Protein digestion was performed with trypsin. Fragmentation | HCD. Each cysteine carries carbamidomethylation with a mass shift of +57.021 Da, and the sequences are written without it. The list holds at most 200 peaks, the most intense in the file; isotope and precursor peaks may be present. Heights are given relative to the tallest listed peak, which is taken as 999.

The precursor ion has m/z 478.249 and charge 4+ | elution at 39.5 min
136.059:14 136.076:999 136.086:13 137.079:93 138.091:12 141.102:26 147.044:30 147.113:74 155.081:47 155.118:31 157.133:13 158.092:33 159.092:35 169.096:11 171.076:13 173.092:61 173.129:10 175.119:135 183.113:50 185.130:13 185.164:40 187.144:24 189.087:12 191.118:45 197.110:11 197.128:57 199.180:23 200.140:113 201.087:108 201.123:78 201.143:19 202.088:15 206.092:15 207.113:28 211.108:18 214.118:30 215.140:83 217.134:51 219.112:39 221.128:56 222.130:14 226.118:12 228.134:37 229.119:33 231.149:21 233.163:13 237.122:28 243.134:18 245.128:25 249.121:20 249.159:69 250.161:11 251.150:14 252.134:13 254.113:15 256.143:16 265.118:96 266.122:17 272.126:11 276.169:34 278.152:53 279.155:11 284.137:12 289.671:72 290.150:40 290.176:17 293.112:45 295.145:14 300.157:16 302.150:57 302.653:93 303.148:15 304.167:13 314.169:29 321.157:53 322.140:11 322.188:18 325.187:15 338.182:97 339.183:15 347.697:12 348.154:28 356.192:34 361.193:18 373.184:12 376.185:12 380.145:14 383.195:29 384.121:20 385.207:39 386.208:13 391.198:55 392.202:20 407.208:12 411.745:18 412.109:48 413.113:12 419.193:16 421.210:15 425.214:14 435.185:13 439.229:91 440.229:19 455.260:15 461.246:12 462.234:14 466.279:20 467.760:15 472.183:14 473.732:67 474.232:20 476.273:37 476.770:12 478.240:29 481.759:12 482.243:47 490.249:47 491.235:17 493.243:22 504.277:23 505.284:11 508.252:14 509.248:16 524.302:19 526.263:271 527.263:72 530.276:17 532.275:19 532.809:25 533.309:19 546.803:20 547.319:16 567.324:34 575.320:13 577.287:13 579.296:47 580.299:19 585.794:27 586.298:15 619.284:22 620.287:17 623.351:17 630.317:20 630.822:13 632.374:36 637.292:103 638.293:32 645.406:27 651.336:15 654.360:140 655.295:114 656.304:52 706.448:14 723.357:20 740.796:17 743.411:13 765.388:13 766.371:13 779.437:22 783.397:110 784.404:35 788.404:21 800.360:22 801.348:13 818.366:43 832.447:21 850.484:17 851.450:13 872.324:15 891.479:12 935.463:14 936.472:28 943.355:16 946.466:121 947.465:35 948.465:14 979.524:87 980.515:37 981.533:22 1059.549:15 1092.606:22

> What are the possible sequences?
FKDIFAEIYESTYRK
Probability: 0.99

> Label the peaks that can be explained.
136.076 imm Y
137.079 imm Y 13C
147.113 y1
276.169 b2
314.169 int(AEI)
348.154 int(FAE)
373.184 b3-H2O
376.185 int(DIF)
380.145 int(YES)
383.195 y6-H2O++
391.198 b3
392.202 b3 13C
466.279 y3
473.732 y7++
474.232 y7++ 13C
504.277 b4
505.284 b4 13C
508.252 int(STYR)
530.276 y8++
567.324 y4
585.794 y9-H2O++
586.298 y9-H2O++ 13C
630.317 y10++
630.822 y10++ 13C
654.360 y5
765.388 y6-H2O
766.371 y6-NH3
783.397 y6
784.404 y6 13C
946.466 y7
947.465 y7 13C
948.465 y7 13C2
1059.549 y8

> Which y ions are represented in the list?
y1, y3, y4, y5, y6, y7, y8 and y10.

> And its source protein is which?
Isocitrate dehydrogenase [NADP] (EmuJ_001068500, A0A068YDW6), residues 233 to 247 (other genes whose proteins hold it: 1).

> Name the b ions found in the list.
b2, b3 and b4.